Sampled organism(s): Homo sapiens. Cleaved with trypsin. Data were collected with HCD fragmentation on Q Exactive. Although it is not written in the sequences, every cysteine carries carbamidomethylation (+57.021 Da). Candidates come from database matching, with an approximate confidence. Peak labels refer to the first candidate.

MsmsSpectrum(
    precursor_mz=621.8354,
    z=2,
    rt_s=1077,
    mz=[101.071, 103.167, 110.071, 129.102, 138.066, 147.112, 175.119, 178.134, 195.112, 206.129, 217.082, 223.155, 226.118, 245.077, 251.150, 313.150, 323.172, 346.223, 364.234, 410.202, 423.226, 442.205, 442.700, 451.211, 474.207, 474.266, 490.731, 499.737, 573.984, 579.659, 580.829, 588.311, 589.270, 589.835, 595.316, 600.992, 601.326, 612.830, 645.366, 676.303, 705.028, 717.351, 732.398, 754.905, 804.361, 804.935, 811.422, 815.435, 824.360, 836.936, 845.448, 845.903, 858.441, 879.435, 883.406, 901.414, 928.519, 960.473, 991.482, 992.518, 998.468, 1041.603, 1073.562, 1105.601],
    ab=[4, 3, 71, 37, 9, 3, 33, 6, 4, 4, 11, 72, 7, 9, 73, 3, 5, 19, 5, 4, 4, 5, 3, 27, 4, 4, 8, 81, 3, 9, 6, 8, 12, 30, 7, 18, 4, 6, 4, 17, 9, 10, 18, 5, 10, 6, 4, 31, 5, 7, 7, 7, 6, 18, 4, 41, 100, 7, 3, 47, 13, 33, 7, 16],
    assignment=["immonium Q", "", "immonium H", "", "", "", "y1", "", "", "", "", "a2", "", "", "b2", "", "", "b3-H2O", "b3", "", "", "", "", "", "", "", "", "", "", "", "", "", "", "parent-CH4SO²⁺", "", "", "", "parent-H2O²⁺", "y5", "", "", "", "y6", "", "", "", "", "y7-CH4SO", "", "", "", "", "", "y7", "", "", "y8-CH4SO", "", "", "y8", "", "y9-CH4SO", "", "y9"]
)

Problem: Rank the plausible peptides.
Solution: HLLM(+15.99)SQQTLR
ID confidence: 99%
Lower-ranked matches: none close

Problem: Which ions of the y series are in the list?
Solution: y1, y5, y6, y7, y8 and y9.

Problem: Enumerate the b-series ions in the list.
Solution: b2 and b3.